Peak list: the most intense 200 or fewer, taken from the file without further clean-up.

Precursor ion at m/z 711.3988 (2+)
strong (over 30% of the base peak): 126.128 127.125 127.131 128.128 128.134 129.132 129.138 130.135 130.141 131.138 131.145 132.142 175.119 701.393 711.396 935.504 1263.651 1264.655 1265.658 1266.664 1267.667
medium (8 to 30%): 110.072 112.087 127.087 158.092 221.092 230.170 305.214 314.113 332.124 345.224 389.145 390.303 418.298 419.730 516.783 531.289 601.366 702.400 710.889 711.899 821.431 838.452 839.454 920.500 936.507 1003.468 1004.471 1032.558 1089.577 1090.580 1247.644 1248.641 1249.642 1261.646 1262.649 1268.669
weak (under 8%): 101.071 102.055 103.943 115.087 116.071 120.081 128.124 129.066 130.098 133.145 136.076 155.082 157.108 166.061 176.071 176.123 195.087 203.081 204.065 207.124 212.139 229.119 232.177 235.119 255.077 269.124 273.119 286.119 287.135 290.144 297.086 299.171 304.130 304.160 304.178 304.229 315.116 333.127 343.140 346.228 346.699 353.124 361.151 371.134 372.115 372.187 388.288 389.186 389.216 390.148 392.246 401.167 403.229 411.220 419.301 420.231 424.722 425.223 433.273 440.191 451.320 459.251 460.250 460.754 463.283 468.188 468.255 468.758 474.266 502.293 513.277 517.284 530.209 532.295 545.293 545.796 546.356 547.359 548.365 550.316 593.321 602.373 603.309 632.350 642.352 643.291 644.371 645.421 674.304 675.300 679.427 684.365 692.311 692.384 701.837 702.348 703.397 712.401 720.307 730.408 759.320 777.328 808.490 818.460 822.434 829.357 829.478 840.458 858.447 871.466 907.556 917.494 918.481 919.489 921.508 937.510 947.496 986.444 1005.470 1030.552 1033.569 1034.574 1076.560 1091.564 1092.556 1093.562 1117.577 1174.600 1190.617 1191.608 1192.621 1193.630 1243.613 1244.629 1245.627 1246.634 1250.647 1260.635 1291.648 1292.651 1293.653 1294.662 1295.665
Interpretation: [TMTpro]-SSNVEVIVDR
Estimated confidence: 99%
Close rivals: n/a
Theoretical neutral mass: 1420.7846 Da
Mass error: -1.1 ppm
Explained intensity: 51%
Bond coverage: 8 of 9
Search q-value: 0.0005
Neutral mass: 1420.783 Da
What each peak is: immonium E 102.055, immonium R-17 112.087, tag reporter 126.128, tag reporter 127.125, tag reporter 127.131, tag reporter 128.124, tag reporter 128.128, tag reporter 128.134, tag reporter 129.132, tag reporter 129.138, tag reporter 130.135, tag reporter 130.141, tag reporter 131.138, tag reporter 131.145, tag reporter 132.142, tag reporter 133.145, y1-18 157.108, y1-17 158.092, y1 175.119, y1 iso1 176.123, y2-17 273.119, y2 290.144, intact tag 305.214, y3-17 372.187, y3 389.216, b1 392.246, y4 502.293, b3 593.321, y5 601.366, y5 iso1 602.373, b4 692.384, prec^2 711.396, prec^2 iso1 711.899, prec^2 iso2 712.401, y6 730.408, b5 821.431, b5 iso1 822.434, y7 829.478, b6 920.500, b6 iso1 921.508, y9 1030.552

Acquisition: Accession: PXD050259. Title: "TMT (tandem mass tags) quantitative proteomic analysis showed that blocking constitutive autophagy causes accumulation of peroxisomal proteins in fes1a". Sample: Arabidopsis thaliana. Protease for the digest: trypsin. Mass spectrometer: Q Exactive HF. Fragmentation method: HCD.